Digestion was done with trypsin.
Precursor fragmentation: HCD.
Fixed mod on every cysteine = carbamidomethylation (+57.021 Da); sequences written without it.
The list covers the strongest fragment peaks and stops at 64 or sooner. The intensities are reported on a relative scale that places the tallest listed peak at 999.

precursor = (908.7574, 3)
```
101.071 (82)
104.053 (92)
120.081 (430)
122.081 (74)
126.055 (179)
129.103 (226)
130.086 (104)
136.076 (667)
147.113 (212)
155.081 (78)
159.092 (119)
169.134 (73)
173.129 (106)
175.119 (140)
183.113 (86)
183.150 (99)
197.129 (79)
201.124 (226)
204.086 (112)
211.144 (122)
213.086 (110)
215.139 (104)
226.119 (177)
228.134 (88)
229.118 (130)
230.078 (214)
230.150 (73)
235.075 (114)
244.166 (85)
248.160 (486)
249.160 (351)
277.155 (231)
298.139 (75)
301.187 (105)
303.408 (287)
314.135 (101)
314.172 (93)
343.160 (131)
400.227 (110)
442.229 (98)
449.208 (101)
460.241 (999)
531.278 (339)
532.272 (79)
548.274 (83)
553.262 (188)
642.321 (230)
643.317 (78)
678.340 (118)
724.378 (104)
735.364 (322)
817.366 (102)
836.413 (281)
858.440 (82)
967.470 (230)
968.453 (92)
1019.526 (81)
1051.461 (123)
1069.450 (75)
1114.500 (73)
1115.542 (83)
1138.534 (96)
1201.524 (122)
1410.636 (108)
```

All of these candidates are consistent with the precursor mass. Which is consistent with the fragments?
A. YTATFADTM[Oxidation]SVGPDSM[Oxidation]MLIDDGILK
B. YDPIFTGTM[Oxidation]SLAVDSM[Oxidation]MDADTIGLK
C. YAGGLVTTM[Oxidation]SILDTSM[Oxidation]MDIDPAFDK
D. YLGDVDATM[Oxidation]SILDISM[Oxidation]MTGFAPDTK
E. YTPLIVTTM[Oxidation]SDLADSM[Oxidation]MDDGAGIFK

D, peptide YLGDVDATM[Oxidation]SILDISM[Oxidation]MTGFAPDTK.

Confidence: probable
Also possible: YLGDVDATM[Oxidation]SILDISMM[Oxidation]TGFAPDTK (unlikely)
Explained peaks (top candidate): {"147.113": "y1", "248.160": "y2", "460.241": "y4", "531.278": "y5", "678.340": "y6", "735.364": "y7", "836.413": "y8", "967.470": "y9", "1114.500": "y10", "1201.524": "y11", "1138.534": "y21²⁺", "277.155": "b2", "449.208": "b4", "548.274": "b5", "1069.450": "b10", "1410.636": "b13", "129.103": "y1-H2O", "130.086": "y1-NH3", "230.150": "y2-H2O", "442.229": "y4-H2O", "817.366": "b8-H2O", "1051.461": "b10-H2O", "249.160": "a2", "173.129": "int. SI-CO", "183.113": "int. SI-H2O", "201.124": "int. SI", "213.086": "int. PD", "229.118": "int. LD", "235.075": "int. M[Oxidation]S", "314.135": "int. PDT", "104.053": "imm. M", "120.081": "imm. F", "136.076": "imm. Y"}